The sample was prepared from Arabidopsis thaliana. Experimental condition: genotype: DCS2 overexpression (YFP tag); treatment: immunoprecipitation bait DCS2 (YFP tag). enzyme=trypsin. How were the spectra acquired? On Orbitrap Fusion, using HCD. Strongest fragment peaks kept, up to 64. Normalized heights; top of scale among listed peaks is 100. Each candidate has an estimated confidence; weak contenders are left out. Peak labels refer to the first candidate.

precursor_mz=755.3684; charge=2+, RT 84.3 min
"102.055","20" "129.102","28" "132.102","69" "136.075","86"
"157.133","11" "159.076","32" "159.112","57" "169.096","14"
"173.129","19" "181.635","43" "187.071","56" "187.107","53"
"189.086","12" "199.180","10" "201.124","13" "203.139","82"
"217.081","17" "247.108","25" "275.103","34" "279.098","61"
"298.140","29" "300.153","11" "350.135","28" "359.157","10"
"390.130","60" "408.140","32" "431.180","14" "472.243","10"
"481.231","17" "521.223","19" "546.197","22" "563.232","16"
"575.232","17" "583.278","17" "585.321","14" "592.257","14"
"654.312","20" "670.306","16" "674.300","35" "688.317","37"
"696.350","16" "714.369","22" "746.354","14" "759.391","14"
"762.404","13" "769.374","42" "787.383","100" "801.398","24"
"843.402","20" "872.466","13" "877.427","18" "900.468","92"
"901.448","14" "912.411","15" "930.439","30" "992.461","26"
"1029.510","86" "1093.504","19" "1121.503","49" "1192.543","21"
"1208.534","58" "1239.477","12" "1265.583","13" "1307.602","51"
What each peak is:
132.102: y_1 +L
203.139: y_2 +A
481.231: y_4 +YD
187.107: b_2 +VS
431.180: b_4 +ED
546.197: b_5 +D
674.300: b_6 +K
787.383: b_7 +L
900.468: b_8 +I
1029.510: b_9 +E
1307.602: b_11 +YD
654.312: b_11^2+
300.153: y_3-18
592.257: y_5-18
169.096: b_2-18
298.140: b_3-18
769.374: b_7-18
159.112: a_2
759.391: a_7
746.354: parent-18^2+
159.076: internal DA-28
187.071: internal DA
189.086: internal SE-28
217.081: internal SE
279.098: internal YD
350.135: internal YDA
359.157: internal DDK
390.130: internal EYD-18
408.140: internal EYD
472.243: internal DDKL
521.223: internal IEYD
102.055: E immonium
136.075: Y immonium
Likeliest peptide: VSEDDKLIEYDAL
Confidence: 0.99
Calculated monoisotopic mass: 1508.7246 Da
Mass error: -1.6 ppm
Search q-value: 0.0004
Observed mass: 1508.722 Da
Cleavage: one end was not made by the enzyme
Order taken from the database: V1-S2, E3-D4, Y10-D11